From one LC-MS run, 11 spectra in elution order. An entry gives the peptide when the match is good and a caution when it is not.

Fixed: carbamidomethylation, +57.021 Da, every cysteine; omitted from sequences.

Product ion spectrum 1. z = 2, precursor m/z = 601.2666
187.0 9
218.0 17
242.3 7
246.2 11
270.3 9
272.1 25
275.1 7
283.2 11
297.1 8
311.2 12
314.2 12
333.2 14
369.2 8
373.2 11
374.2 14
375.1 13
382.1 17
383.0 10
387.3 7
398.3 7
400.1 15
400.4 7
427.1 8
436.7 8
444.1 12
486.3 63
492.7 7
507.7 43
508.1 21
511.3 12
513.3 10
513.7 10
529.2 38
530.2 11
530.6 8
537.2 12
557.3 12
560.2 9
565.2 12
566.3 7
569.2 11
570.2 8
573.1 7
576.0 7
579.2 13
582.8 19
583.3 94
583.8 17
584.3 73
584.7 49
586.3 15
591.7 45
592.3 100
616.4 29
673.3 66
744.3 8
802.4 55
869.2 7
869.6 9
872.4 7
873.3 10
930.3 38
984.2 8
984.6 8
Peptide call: AAEGAEGPGEDAK
Est. probability: 99%
PTMs: none
Calculated monoisotopic mass: 1200.5259 Da
Precursor error: -6.0 ppm
Bond coverage: 8 of 12
Source protein: ferredoxin:thioredoxin reductase (AB1Y20_000264, A0AB34K5D8)
Measured neutral mass: 1200.519 Da
Assigned peaks:
187.0 9 unknown
218.0 17 y2
242.3 7 unknown
246.2 11 unknown
270.3 9 unknown
272.1 25 b3
275.1 7 unknown
283.2 11 unknown
297.1 8 unknown
311.2 12 b4-H2O
314.2 12 unknown
333.2 14 y3
369.2 8 unknown
373.2 11 unknown
374.2 14 unknown
375.1 13 unknown
382.1 17 b5-H2O
383.0 10 unknown
387.3 7 unknown
398.3 7 unknown
400.1 15 b5
400.4 7 unknown
427.1 8 unknown
436.7 8 unknown
444.1 12 y4-H2O
486.3 63 unknown
492.7 7 unknown
507.7 43 unknown
508.1 21 unknown
511.3 12 b6-H2O
513.3 10 unknown
513.7 10 unknown
529.2 38 b6
530.2 11 b6 iso1
530.6 8 y11++
537.2 12 unknown
557.3 12 unknown
560.2 9 unknown
565.2 12 unknown
566.3 7 unknown
569.2 11 unknown
570.2 8 unknown
573.1 7 unknown
576.0 7 unknown
579.2 13 unknown
582.8 19 unknown
583.3 94 unknown
583.8 17 unknown
584.3 73 unknown
584.7 49 unknown
586.3 15 b7
591.7 45 unknown
592.3 100 precursor-H2O++
616.4 29 y6
673.3 66 y7
744.3 8 unknown
802.4 55 y8
869.2 7 b10
869.6 9 unknown
872.4 7 unknown
873.3 10 y9
930.3 38 y10
984.2 8 b11
984.6 8 unknown

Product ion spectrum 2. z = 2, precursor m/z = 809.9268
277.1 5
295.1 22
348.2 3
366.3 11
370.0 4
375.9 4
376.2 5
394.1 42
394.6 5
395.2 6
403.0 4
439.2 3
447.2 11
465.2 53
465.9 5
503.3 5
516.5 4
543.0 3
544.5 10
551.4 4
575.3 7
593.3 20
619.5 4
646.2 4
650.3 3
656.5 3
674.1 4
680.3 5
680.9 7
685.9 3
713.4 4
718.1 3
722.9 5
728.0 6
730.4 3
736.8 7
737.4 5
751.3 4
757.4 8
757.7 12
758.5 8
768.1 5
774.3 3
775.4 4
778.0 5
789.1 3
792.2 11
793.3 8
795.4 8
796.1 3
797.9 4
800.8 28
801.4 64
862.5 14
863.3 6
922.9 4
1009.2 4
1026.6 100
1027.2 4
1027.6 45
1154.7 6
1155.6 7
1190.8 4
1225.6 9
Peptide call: (+27.99)-HEVAKPGDNVGLNIK
Est. probability: 85%
PTMs: formylation on the N-terminus
Calculated monoisotopic mass: 1617.8475 Da
Precursor error: -5.2 ppm
Bond coverage: 6 of 14
Source protein: Tr-type G domain-containing protein (AB1Y20_019518, A0AB34JRC3)
Measured neutral mass: 1617.839 Da
Assigned peaks:
277.1 5 b2-H2O
295.1 22 b2
348.2 3 unknown
366.3 11 a3
370.0 4 unknown
375.9 4 unknown
376.2 5 b3-H2O
394.1 42 b3
394.6 5 unknown
395.2 6 unknown
403.0 4 unknown
439.2 3 unknown
447.2 11 b4-H2O
465.2 53 b4
465.9 5 unknown
503.3 5 unknown
516.5 4 unknown
543.0 3 unknown
544.5 10 y5
551.4 4 unknown
575.3 7 b5-H2O
593.3 20 b5
619.5 4 unknown
646.2 4 unknown
650.3 3 unknown
656.5 3 unknown
674.1 4 unknown
680.3 5 unknown
680.9 7 unknown
685.9 3 unknown
713.4 4 unknown
718.1 3 unknown
722.9 5 unknown
728.0 6 unknown
730.4 3 b7-NH3
736.8 7 unknown
737.4 5 unknown
751.3 4 unknown
757.4 8 unknown
757.7 12 y7
758.5 8 unknown
768.1 5 unknown
774.3 3 unknown
775.4 4 unknown
778.0 5 unknown
789.1 3 unknown
792.2 11 unknown
793.3 8 unknown
795.4 8 unknown
796.1 3 unknown
797.9 4 unknown
800.8 28 unknown
801.4 64 precursor-H2O++
862.5 14 b8
863.3 6 b8 iso1
922.9 4 unknown
1009.2 4 unknown
1026.6 100 y10
1027.2 4 unknown
1027.6 45 unknown
1154.7 6 y11
1155.6 7 unknown
1190.8 4 unknown
1225.6 9 y12

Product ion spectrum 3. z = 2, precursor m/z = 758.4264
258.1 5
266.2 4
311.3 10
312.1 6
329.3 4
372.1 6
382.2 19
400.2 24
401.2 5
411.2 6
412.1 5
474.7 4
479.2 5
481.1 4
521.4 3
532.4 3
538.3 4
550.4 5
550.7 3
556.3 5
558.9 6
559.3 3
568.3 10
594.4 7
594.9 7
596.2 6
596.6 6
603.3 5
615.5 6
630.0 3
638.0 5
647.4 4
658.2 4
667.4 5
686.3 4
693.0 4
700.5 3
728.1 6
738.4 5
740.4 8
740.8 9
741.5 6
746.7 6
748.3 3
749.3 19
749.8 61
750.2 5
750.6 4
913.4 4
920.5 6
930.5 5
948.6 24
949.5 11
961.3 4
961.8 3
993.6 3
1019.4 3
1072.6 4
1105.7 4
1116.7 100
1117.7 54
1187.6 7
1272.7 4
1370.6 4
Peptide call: SLGAAPAPLAAP(+15.99)APAPK
Est. probability: 55%
Lower-ranked matches: SLGAAPAPLAAPAP(+15.99)APK, 15%
The site of the modification is ambiguous.
Measured neutral mass: 1514.838 Da
Assigned peaks, assuming the first:
258.1 5 b3
266.2 4 unknown
311.3 10 b4-H2O
312.1 6 unknown
329.3 4 b4
372.1 6 unknown
382.2 19 b5-H2O
400.2 24 b5
401.2 5 b5 iso1
411.2 6 unknown
412.1 5 unknown
474.7 4 unknown
479.2 5 b6-H2O
481.1 4 unknown
521.4 3 unknown
532.4 3 unknown
538.3 4 unknown
550.4 5 b7-H2O
550.7 3 unknown
556.3 5 unknown
558.9 6 y12++
559.3 3 unknown
568.3 10 b7
594.4 7 y13++
594.9 7 unknown
596.2 6 y6
596.6 6 unknown
603.3 5 unknown
615.5 6 unknown
630.0 3 y14++
638.0 5 unknown
647.4 4 b8-H2O
658.2 4 unknown
667.4 5 y7
686.3 4 unknown
693.0 4 unknown
700.5 3 unknown
728.1 6 unknown
738.4 5 y8
740.4 8 unknown
740.8 9 unknown
741.5 6 unknown
746.7 6 unknown
748.3 3 unknown
749.3 19 unknown
749.8 61 precursor-H2O++
750.2 5 unknown
750.6 4 unknown
913.4 4 unknown
920.5 6 b11
930.5 5 unknown
948.6 24 y10
949.5 11 y10 iso1
961.3 4 unknown
961.8 3 unknown
993.6 3 unknown
1019.4 3 unknown
1072.6 4 unknown
1105.7 4 unknown
1116.7 100 y12
1117.7 54 y12 iso1
1187.6 7 y13
1272.7 4 b15
1370.6 4 unknown

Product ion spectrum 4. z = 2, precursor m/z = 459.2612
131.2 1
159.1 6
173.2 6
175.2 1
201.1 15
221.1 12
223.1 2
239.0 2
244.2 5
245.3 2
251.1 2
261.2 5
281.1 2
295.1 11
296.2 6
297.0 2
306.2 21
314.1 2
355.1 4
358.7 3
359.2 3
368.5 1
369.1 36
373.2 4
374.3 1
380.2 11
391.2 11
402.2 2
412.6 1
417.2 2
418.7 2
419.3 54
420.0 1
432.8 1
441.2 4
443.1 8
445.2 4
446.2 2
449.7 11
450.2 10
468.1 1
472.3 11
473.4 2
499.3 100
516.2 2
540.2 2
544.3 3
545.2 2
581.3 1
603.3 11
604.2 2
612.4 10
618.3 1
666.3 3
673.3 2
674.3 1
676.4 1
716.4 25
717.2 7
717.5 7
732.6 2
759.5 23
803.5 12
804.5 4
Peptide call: ISLMVEPK via the M+1 peak
Est. probability: 99%
PTMs: none
Calculated monoisotopic mass: 915.5099 Da
Bond coverage: 6 of 7
Source protein: Heat shock protein 70 (AB1Y20_014530, A0AB34IAS9)
Measured neutral mass: 916.508 Da (M+1 peak)
Assigned peaks:
131.2 1 unknown
159.1 6 unknown
173.2 6 a2
175.2 1 unknown
201.1 15 b2
221.1 12 unknown
223.1 2 unknown
239.0 2 unknown
244.2 5 y2
245.3 2 unknown
251.1 2 unknown
261.2 5 unknown
281.1 2 unknown
295.1 11 unknown
296.2 6 unknown
297.0 2 unknown
306.2 21 unknown
314.1 2 unknown
355.1 4 unknown
358.7 3 y6++
359.2 3 unknown
368.5 1 unknown
369.1 36 unknown
373.2 4 y3
374.3 1 y3 iso1
380.2 11 unknown
391.2 11 unknown
402.2 2 unknown
412.6 1 unknown
417.2 2 unknown
418.7 2 unknown
419.3 54 unknown
420.0 1 unknown
432.8 1 unknown
441.2 4 unknown
443.1 8 unknown
445.2 4 b4
446.2 2 unknown
449.7 11 precursor-H2O++
450.2 10 unknown
468.1 1 unknown
472.3 11 y4
473.4 2 y4 iso1
499.3 100 unknown
516.2 2 unknown
540.2 2 unknown
544.3 3 b5
545.2 2 unknown
581.3 1 unknown
603.3 11 y5
604.2 2 y5 iso1
612.4 10 unknown
618.3 1 unknown
666.3 3 unknown
673.3 2 unknown
674.3 1 unknown
676.4 1 unknown
716.4 25 y6
717.2 7 unknown
717.5 7 unknown
732.6 2 unknown
759.5 23 unknown
803.5 12 y7
804.5 4 y7 iso1

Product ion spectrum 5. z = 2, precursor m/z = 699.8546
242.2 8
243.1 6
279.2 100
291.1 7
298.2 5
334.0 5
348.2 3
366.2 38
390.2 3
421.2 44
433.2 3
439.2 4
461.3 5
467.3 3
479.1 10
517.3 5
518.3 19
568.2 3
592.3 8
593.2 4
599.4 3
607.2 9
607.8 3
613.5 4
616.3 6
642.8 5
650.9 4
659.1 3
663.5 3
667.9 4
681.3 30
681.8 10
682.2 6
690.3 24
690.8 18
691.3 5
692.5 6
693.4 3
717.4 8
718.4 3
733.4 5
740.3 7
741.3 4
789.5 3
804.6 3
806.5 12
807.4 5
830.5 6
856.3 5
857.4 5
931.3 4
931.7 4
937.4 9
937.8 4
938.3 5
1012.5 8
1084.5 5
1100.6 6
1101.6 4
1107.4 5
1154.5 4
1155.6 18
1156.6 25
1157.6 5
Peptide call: IALYMNSSQVSGK via the M+1 peak
Est. probability: 99%
PTMs: none
Calculated monoisotopic mass: 1396.7021 Da
Bond coverage: 9 of 12
Source protein: ADP,ATP carrier protein (AB1Y20_013107, A0AB34IMH3)
Measured neutral mass: 1397.695 Da (M+1 peak)
Assigned peaks:
242.2 8 unknown
243.1 6 unknown
279.2 100 unknown
291.1 7 y3
298.2 5 b3
334.0 5 unknown
348.2 3 unknown
366.2 38 unknown
390.2 3 y4
421.2 44 unknown
433.2 3 a4
439.2 4 unknown
461.3 5 b4
467.3 3 unknown
479.1 10 unknown
517.3 5 unknown
518.3 19 y5
568.2 3 unknown
592.3 8 b5
593.2 4 unknown
599.4 3 unknown
607.2 9 y11++
607.8 3 unknown
613.5 4 unknown
616.3 6 unknown
642.8 5 y12++
650.9 4 unknown
659.1 3 unknown
663.5 3 unknown
667.9 4 unknown
681.3 30 unknown
681.8 10 unknown
682.2 6 unknown
690.3 24 precursor-H2O++
690.8 18 unknown
691.3 5 unknown
692.5 6 y7
693.4 3 y7 iso1
717.4 8 unknown
718.4 3 unknown
733.4 5 unknown
740.3 7 unknown
741.3 4 unknown
789.5 3 unknown
804.6 3 unknown
806.5 12 y8
807.4 5 y8 iso1
830.5 6 unknown
856.3 5 unknown
857.4 5 unknown
931.3 4 unknown
931.7 4 unknown
937.4 9 y9
937.8 4 unknown
938.3 5 unknown
1012.5 8 unknown
1084.5 5 unknown
1100.6 6 y10
1101.6 4 y10 iso1
1107.4 5 unknown
1154.5 4 unknown
1155.6 18 unknown
1156.6 25 unknown
1157.6 5 unknown

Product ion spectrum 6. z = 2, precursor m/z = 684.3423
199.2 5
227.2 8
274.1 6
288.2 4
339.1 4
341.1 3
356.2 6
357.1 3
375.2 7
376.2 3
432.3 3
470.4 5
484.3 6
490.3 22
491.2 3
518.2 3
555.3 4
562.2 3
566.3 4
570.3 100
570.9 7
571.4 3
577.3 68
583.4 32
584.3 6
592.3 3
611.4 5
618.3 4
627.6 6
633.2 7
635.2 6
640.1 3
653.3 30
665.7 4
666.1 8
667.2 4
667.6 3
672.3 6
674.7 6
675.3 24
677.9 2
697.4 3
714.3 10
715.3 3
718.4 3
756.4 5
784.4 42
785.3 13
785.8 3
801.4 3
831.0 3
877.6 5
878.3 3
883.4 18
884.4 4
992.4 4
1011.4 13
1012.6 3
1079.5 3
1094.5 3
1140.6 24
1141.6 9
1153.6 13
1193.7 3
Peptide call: LIEQVMYDSIR via the M+1 peak
Est. probability: 85%
PTMs: none
Calculated monoisotopic mass: 1365.6962 Da
Bond coverage: 8 of 10
Source protein: 3-dehydroquinate synthase (AB1Y20_023263, A0AB34JDK8)
Measured neutral mass: 1366.670 Da (M+1 peak)
Assigned peaks:
199.2 5 a2
227.2 8 b2
274.1 6 unknown
288.2 4 y2
339.1 4 unknown
341.1 3 unknown
356.2 6 b3
357.1 3 unknown
375.2 7 y3
376.2 3 unknown
432.3 3 unknown
470.4 5 unknown
484.3 6 b4
490.3 22 y4
491.2 3 y4 iso1
518.2 3 unknown
555.3 4 unknown
562.2 3 unknown
566.3 4 b5-NH3
570.3 100 unknown
570.9 7 y9++
571.4 3 unknown
577.3 68 unknown
583.4 32 b5
584.3 6 b5 iso1
592.3 3 unknown
611.4 5 unknown
618.3 4 unknown
627.6 6 unknown
633.2 7 unknown
635.2 6 unknown
640.1 3 unknown
653.3 30 y5
665.7 4 unknown
666.1 8 unknown
667.2 4 unknown
667.6 3 unknown
672.3 6 unknown
674.7 6 unknown
675.3 24 unknown
677.9 2 unknown
697.4 3 b6-NH3
714.3 10 b6
715.3 3 b6 iso1
718.4 3 unknown
756.4 5 unknown
784.4 42 y6
785.3 13 y6 iso1
785.8 3 unknown
801.4 3 unknown
831.0 3 unknown
877.6 5 b7
878.3 3 unknown
883.4 18 y7
884.4 4 y7 iso1
992.4 4 b8
1011.4 13 y8
1012.6 3 y8 iso1
1079.5 3 b9
1094.5 3 unknown
1140.6 24 y9
1141.6 9 y9 iso1
1153.6 13 unknown
1193.7 3 unknown

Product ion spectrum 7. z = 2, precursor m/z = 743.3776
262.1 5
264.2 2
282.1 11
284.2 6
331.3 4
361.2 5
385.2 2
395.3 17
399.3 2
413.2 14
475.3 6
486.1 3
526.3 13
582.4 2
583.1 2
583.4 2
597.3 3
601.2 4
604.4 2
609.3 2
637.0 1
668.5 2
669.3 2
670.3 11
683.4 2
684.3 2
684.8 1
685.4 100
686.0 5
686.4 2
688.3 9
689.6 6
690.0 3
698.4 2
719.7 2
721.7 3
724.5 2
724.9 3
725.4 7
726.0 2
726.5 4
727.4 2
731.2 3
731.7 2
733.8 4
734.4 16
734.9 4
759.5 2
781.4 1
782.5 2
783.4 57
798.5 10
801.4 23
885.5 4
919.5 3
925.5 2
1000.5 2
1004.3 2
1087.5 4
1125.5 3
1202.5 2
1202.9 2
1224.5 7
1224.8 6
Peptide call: (+27.99)-GVVDSDSLPLNVSR
Est. probability: 85%
PTMs: formylation on the N-terminus
Calculated monoisotopic mass: 1484.7471 Da
Precursor error: -4.3 ppm
Bond coverage: 9 of 13
Source protein: Histidine kinase/HSP90-like ATPase domain-containing protein (AB1Y20_016656, A0AB34ICA3)
Measured neutral mass: 1484.741 Da
Assigned peaks:
262.1 5 y2
264.2 2 unknown
282.1 11 unknown
284.2 6 b3
331.3 4 unknown
361.2 5 y3
385.2 2 unknown
395.3 17 unknown
399.3 2 b4
413.2 14 unknown
475.3 6 y4
486.1 3 b5
526.3 13 unknown
582.4 2 unknown
583.1 2 unknown
583.4 2 unknown
597.3 3 unknown
601.2 4 b6
604.4 2 unknown
609.3 2 unknown
637.0 1 unknown
668.5 2 unknown
669.3 2 unknown
670.3 11 b7-H2O
683.4 2 unknown
684.3 2 unknown
684.8 1 unknown
685.4 100 y6
686.0 5 unknown
686.4 2 unknown
688.3 9 b7
689.6 6 unknown
690.0 3 unknown
698.4 2 unknown
719.7 2 unknown
721.7 3 unknown
724.5 2 unknown
724.9 3 unknown
725.4 7 unknown
726.0 2 unknown
726.5 4 unknown
727.4 2 unknown
731.2 3 unknown
731.7 2 unknown
733.8 4 unknown
734.4 16 precursor-H2O++
734.9 4 unknown
759.5 2 unknown
781.4 1 unknown
782.5 2 unknown
783.4 57 b8-H2O
798.5 10 y7
801.4 23 b8
885.5 4 y8
919.5 3 unknown
925.5 2 unknown
1000.5 2 y9
1004.3 2 unknown
1087.5 4 y10
1125.5 3 b11
1202.5 2 unknown
1202.9 2 unknown
1224.5 7 b12
1224.8 6 unknown

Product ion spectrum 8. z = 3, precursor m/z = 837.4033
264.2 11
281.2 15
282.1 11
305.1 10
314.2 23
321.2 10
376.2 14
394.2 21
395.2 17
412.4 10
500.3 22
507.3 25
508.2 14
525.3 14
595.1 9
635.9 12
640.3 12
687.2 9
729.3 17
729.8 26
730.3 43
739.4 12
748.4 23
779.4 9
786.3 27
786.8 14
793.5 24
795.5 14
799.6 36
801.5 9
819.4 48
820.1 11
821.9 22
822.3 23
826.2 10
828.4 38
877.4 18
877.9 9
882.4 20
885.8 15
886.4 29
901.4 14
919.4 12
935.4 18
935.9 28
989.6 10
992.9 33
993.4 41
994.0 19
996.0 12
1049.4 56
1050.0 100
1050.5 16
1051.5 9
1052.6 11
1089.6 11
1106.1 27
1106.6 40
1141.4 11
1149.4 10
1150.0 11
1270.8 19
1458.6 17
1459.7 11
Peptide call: NPSILDVQAIPEMSEHEVN(+0.98)TER via the M+1 peak
Est. probability: 85%
PTMs: deamidation on N19
Calculated monoisotopic mass: 2508.1802 Da
Bond coverage: 9 of 21
Source protein: Dynein intermediate chain (AB1Y20_017405, A0AB34JN29)
Measured neutral mass: 2509.188 Da (M+1 peak)
Assigned peaks:
264.2 11 unknown
281.2 15 b3-H2O
282.1 11 unknown
305.1 10 unknown
314.2 23 unknown
321.2 10 unknown
376.2 14 unknown
394.2 21 b4-H2O
395.2 17 unknown
412.4 10 b4
500.3 22 unknown
507.3 25 b5-H2O
508.2 14 unknown
525.3 14 b5
595.1 9 unknown
635.9 12 unknown
640.3 12 b6
687.2 9 unknown
729.3 17 unknown
729.8 26 unknown
730.3 43 y12++
739.4 12 b7
748.4 23 y6 or b14++
779.4 9 unknown
786.3 27 y13++
786.8 14 unknown
793.5 24 unknown
795.5 14 unknown
799.6 36 unknown
801.5 9 unknown
819.4 48 unknown
820.1 11 unknown
821.9 22 unknown
822.3 23 y14++
826.2 10 unknown
828.4 38 unknown
877.4 18 unknown
877.9 9 unknown
882.4 20 unknown
885.8 15 unknown
886.4 29 y15++
901.4 14 unknown
919.4 12 unknown
935.4 18 unknown
935.9 28 y16++
989.6 10 unknown
992.9 33 unknown
993.4 41 y17++
994.0 19 unknown
996.0 12 unknown
1049.4 56 unknown
1050.0 100 y18++
1050.5 16 unknown
1051.5 9 unknown
1052.6 11 unknown
1089.6 11 unknown
1106.1 27 y19++
1106.6 40 unknown
1141.4 11 unknown
1149.4 10 unknown
1150.0 11 y20++
1270.8 19 unknown
1458.6 17 y12
1459.7 11 y12 iso1

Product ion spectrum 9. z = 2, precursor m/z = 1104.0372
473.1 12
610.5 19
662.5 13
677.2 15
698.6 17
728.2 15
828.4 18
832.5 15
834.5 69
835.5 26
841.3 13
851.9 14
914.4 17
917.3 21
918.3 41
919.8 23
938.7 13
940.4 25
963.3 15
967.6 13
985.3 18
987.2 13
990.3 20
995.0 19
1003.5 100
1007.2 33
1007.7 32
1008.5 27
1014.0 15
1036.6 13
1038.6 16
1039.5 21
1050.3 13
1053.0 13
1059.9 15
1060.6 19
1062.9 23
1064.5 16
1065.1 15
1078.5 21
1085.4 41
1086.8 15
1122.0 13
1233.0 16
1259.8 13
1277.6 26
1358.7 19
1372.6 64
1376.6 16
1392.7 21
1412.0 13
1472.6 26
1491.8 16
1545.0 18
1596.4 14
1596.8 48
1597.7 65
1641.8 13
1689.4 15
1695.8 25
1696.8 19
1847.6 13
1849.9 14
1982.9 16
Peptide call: AEPNVVGFDSLNEPSVGYVGR via the M+1 peak
Est. probability: 90%
PTMs: none
Calculated monoisotopic mass: 2205.0702 Da
Bond coverage: 7 of 20
Source protein: Uncharacterized protein (AB1Y20_011778, A0AB34II13)
Measured neutral mass: 2206.060 Da (M+1 peak)
Assigned peaks:
473.1 12 unknown
610.5 19 unknown
662.5 13 unknown
677.2 15 unknown
698.6 17 unknown
728.2 15 unknown
828.4 18 unknown
832.5 15 unknown
834.5 69 y8
835.5 26 y8 iso1
841.3 13 unknown
851.9 14 unknown
914.4 17 unknown
917.3 21 unknown
918.3 41 unknown
919.8 23 unknown
938.7 13 unknown
940.4 25 unknown
963.3 15 y9
967.6 13 unknown
985.3 18 unknown
987.2 13 unknown
990.3 20 unknown
995.0 19 unknown
1003.5 100 y19++
1007.2 33 unknown
1007.7 32 unknown
1008.5 27 unknown
1014.0 15 unknown
1036.6 13 unknown
1038.6 16 unknown
1039.5 21 unknown
1050.3 13 unknown
1053.0 13 unknown
1059.9 15 unknown
1060.6 19 unknown
1062.9 23 unknown
1064.5 16 unknown
1065.1 15 unknown
1078.5 21 unknown
1085.4 41 unknown
1086.8 15 unknown
1122.0 13 unknown
1233.0 16 unknown
1259.8 13 unknown
1277.6 26 y12
1358.7 19 unknown
1372.6 64 b13
1376.6 16 unknown
1392.7 21 y13
1412.0 13 unknown
1472.6 26 unknown
1491.8 16 unknown
1545.0 18 unknown
1596.4 14 unknown
1596.8 48 y15
1597.7 65 unknown
1641.8 13 unknown
1689.4 15 unknown
1695.8 25 y16
1696.8 19 y16 iso1
1847.6 13 unknown
1849.9 14 unknown
1982.9 16 unknown

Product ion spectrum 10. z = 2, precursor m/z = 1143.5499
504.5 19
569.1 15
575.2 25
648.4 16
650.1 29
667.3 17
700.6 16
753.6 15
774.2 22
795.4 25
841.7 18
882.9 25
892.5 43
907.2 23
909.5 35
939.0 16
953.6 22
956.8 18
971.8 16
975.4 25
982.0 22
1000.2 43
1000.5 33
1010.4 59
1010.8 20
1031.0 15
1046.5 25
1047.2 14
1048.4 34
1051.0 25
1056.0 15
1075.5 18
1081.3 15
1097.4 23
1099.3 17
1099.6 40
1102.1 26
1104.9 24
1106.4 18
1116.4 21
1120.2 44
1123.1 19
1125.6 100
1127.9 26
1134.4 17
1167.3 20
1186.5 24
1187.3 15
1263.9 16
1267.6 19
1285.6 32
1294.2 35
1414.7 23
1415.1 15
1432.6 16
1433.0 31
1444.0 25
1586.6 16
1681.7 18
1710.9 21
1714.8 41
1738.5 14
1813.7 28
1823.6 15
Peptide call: IDSGVVQGDEVSVFYDPM(+15.99)IAK via the M+1 peak
Est. probability: 80%
Lower-ranked matches: IDSGVVQGDEVSVFYDP(+15.99)MIAK via the M+1 peak, 20%
The site of the modification is ambiguous.
Source protein: Uncharacterized protein (AB1Y20_003520, A0AB34J781)
Measured neutral mass: 2285.085 Da (M+1 peak)
Assigned peaks, assuming the first:
504.5 19 unknown
569.1 15 unknown
575.2 25 y5
648.4 16 unknown
650.1 29 unknown
667.3 17 unknown
700.6 16 unknown
753.6 15 unknown
774.2 22 unknown
795.4 25 unknown
841.7 18 unknown
882.9 25 unknown
892.5 43 unknown
907.2 23 unknown
909.5 35 unknown
939.0 16 unknown
953.6 22 unknown
956.8 18 unknown
971.8 16 unknown
975.4 25 unknown
982.0 22 unknown
1000.2 43 y8 or b10
1000.5 33 unknown
1010.4 59 unknown
1010.8 20 unknown
1031.0 15 unknown
1046.5 25 unknown
1047.2 14 unknown
1048.4 34 unknown
1051.0 25 unknown
1056.0 15 unknown
1075.5 18 unknown
1081.3 15 unknown
1097.4 23 unknown
1099.3 17 y9 or b11
1099.6 40 unknown
1102.1 26 unknown
1104.9 24 unknown
1106.4 18 unknown
1116.4 21 unknown
1120.2 44 unknown
1123.1 19 unknown
1125.6 100 unknown
1127.9 26 unknown
1134.4 17 unknown
1167.3 20 unknown
1186.5 24 y10 or b12
1187.3 15 unknown
1263.9 16 unknown
1267.6 19 b13-H2O or y11-H2O
1285.6 32 y11
1294.2 35 unknown
1414.7 23 y12
1415.1 15 unknown
1432.6 16 b14
1433.0 31 unknown
1444.0 25 unknown
1586.6 16 y14
1681.7 18 unknown
1710.9 21 b16
1714.8 41 y15
1738.5 14 unknown
1813.7 28 y16
1823.6 15 unknown

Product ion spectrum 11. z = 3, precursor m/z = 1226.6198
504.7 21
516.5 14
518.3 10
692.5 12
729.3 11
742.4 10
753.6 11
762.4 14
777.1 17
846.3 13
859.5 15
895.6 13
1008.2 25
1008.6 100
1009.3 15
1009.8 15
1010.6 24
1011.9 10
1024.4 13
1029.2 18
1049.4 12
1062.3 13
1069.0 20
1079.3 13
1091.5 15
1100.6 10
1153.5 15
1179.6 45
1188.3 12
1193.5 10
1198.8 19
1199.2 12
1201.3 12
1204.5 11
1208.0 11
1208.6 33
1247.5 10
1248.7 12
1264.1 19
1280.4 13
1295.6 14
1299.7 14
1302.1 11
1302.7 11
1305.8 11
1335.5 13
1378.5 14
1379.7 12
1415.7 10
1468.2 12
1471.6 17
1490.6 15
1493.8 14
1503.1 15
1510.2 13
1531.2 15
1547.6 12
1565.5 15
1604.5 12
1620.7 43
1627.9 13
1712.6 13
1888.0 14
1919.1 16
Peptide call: GPVMASEPSPLLGQQQGPLGGGISGGGPAAPPGPPQPYR via the M+1 peak
Est. probability: 90%
PTMs: none
Calculated monoisotopic mass: 3675.8468 Da
Bond coverage: 9 of 38
Source protein: Histone deacetylase interacting domain-containing protein (AB1Y20_019359, A0AB34JSG0)
Measured neutral mass: 3676.838 Da (M+1 peak)
Assigned peaks:
504.7 21 y9++
516.5 14 unknown
518.3 10 unknown
692.5 12 unknown
729.3 11 unknown
742.4 10 unknown
753.6 11 y16++
762.4 14 unknown
777.1 17 unknown
846.3 13 unknown
859.5 15 unknown
895.6 13 y20++
1008.2 25 unknown
1008.6 100 y9
1009.3 15 unknown
1009.8 15 unknown
1010.6 24 unknown
1011.9 10 unknown
1024.4 13 unknown
1029.2 18 y23++
1049.4 12 unknown
1062.3 13 unknown
1069.0 20 unknown
1079.3 13 unknown
1091.5 15 unknown
1100.6 10 unknown
1153.5 15 unknown
1179.6 45 b12
1188.3 12 unknown
1193.5 10 unknown
1198.8 19 unknown
1199.2 12 unknown
1201.3 12 unknown
1204.5 11 unknown
1208.0 11 unknown
1208.6 33 a13
1247.5 10 y12
1248.7 12 unknown
1264.1 19 b28++
1280.4 13 unknown
1295.6 14 unknown
1299.7 14 b29++
1302.1 11 unknown
1302.7 11 unknown
1305.8 11 unknown
1335.5 13 b30++
1378.5 14 unknown
1379.7 12 unknown
1415.7 10 unknown
1468.2 12 unknown
1471.6 17 unknown
1490.6 15 unknown
1493.8 14 unknown
1503.1 15 unknown
1510.2 13 unknown
1531.2 15 unknown
1547.6 12 unknown
1565.5 15 unknown
1604.5 12 unknown
1620.7 43 b16
1627.9 13 unknown
1712.6 13 y36++
1888.0 14 b19
1919.1 16 unknown

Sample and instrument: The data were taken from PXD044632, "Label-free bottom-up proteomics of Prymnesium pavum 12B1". The sample was taken from Prymnesium parvum. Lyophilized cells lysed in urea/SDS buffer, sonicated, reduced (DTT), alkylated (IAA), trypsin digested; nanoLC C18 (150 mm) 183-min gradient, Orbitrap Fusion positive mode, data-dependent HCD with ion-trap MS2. The sample: strain: 12B1; material: lyophilized cell pellet; extract: tryptic peptides (urea/SDS lysate). Digestion enzyme: trypsin. The mass spectrometer used was Orbitrap Fusion, with CID as the fragmentation method. Fragment m/z values are accurate only to about 0.5.